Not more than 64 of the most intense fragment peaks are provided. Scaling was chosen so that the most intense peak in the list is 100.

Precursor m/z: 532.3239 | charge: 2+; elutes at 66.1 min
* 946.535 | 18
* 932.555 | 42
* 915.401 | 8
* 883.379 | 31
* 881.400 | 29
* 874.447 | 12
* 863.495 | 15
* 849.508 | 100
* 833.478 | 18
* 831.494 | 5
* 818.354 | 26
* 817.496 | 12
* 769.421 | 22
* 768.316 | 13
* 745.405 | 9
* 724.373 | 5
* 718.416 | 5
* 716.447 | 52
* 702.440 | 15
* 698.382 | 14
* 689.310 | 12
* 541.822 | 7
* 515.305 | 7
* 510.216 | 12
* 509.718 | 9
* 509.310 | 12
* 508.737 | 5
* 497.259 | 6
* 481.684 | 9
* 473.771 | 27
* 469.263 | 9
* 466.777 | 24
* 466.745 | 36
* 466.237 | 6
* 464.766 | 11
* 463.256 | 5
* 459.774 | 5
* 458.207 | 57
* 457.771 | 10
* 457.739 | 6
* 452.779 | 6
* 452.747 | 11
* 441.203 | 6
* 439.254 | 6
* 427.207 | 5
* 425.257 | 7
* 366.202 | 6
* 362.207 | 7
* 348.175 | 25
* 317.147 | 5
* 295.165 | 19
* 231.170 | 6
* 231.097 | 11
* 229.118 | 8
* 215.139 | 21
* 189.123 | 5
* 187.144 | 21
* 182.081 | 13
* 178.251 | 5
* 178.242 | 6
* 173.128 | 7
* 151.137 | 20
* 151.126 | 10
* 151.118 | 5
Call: TLFTKELVL [almost certain, 99%]
Mods: none | Formula: C51H86N10O14 | Precursor mass error: +0.7 ppm | Bond coverage: 5 of 8 | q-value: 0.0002 | Source protein: Staphylococcal nuclease domain-containing protein 1 (SND1, Q7KZF4) | Taxon: Homo sapiens | Observed mass: 1062.633 Da | Stretches of unproven order: T1-L2, K5-L7
Annotated peaks: 187.144 a2, 215.139 b2, 231.170 y2, 362.207 b3, 425.257 y7++, 457.771 b8-H2O++, 463.256 b4, 466.777 b8++, 702.440 y6, 831.494 y7-H2O, 833.478 b7, 849.508 y7, 932.555 b8
Probable co-eluting peptide: SLFRVITEV, 2+, precursor 532.31. Ions: 348.175 y3, 716.447 b6, 817.496 b7, 863.495 y7, 946.535 b8

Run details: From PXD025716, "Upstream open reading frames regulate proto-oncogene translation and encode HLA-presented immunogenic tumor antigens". The biological source of the sample is Homo sapiens. Experimental condition: material: CD34-enriched hematopoietic progenitor cells from mobilized blood; clinical group: benign (no hematological malignancy); extract: HLA class I peptides (W6/32 immunoaffinity); method: nano-LC-MS/MS, Orbitrap Fusion Lumos, CID, positive. The peptides were measured without protease digestion. Peptides were fragmented with CID.